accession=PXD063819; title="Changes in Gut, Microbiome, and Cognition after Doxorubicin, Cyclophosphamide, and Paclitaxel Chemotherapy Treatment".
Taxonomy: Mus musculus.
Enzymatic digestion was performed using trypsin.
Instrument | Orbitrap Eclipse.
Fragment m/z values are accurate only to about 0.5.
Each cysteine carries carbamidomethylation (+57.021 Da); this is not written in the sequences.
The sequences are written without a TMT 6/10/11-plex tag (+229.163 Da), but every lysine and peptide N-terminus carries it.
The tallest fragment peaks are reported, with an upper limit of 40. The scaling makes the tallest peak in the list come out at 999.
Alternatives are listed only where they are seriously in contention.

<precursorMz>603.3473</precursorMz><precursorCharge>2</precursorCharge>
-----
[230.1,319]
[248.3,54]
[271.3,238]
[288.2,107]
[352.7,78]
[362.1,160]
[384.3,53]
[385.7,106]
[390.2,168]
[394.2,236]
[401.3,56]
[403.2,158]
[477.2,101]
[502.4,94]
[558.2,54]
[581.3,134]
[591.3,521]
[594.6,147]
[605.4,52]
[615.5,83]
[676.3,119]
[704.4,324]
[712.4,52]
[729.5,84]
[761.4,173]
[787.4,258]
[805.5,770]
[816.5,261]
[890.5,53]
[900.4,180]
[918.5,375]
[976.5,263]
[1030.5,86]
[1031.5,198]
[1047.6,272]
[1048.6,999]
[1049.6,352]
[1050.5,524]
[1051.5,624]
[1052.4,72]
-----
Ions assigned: y_2 288.2 | y_3 401.3 | y_4 502.4 | y_5 615.5 | y_6 729.5 | y_7 816.5 | b_1 390.2 | b_2 477.2 | b_3 591.3 | b_4 704.4 | b_5 805.5 | b_6 918.5 | b_7 1031.5 | y_2-NH3 271.3 | y_3-NH3 384.3 | y_6-NH3 712.4 | b_5-H2O 787.4 | b_6-H2O 900.4 | a_1 362.1 | a_6 890.5 | parent-H2O 2+ 594.6
Top candidate: CSNITIIR (prob. 0.99)
Elemental formula: C48[13C]4H93N14[15N]O15S; Monoisotopic mass: 1204.6801 Da; Precursor mass error: -0.0 ppm; Bond coverage: 7 of 7; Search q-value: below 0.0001; Organism: Mus musculus; Precursor neutral mass: 1204.680 Da; Residues the ladder does not order: none